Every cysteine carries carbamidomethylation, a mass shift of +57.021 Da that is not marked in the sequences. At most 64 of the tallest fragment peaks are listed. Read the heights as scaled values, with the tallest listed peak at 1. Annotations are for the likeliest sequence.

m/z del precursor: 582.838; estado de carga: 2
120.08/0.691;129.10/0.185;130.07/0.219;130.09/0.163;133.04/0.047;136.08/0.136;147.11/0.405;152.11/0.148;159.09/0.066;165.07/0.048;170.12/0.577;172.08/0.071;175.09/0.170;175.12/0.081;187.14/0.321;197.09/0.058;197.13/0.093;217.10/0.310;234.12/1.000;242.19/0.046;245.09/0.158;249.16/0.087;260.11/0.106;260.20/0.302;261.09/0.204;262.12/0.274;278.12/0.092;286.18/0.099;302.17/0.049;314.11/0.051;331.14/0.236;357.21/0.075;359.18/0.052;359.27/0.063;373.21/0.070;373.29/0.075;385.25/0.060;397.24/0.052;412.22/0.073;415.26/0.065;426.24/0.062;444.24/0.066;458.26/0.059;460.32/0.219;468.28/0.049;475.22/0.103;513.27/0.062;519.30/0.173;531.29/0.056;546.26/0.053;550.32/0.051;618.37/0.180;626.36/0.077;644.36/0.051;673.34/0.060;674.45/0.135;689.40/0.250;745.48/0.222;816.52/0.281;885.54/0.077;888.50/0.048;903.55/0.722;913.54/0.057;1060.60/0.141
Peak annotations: 147.11 = y1 +K, 260.20 = y2 +L, 373.29 = y3 +L, 460.32 = y4 +S, 674.45 = y5 +K[+86.0368], 745.48 = y6 +A, 816.52 = y7 +A, 903.55 = y8 +S, 262.12 = b2 +NF, 129.10 = y1-H2O, 130.09 = y1-NH3, 242.19 = y2-H2O, 885.54 = y8-H2O, 245.09 = b2-NH3, 331.14 = b3-H2O, 234.12 = a2, 286.18 = internal-AK[+86.0368], 302.17 = internal-K[+86.0368]S, 357.21 = internal-AAK[+86.0368], 373.21 = internal-AK[+86.0368]S, 397.24 = internal-K[+86.0368]SL-H2O, 415.26 = internal-K[+86.0368]SL, 444.24 = internal-SAAK[+86.0368], 120.08 = immonium F
ID: NFSAAK[+86.0368]SLLK
Probability correct: 90%
Calculated mass: 1163.6550 Da
Matched intensity: 55%
Backbone bonds with an ion: 8 of 9
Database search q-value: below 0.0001
From protein: Calcium/calmodulin-dependent protein kinase type II subunit delta (Camk2d, Q6PHZ2)
Species: Mus musculus
Neutral mass: 1163.661 Da
Stretches of unproven order: N1-F2

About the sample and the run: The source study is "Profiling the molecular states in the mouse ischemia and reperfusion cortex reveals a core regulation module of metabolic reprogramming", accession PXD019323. Species sampled: Mus musculus. Enzyme used for proteolysis: trypsin. Instrument = Q Exactive Plus; fragmentation = HCD.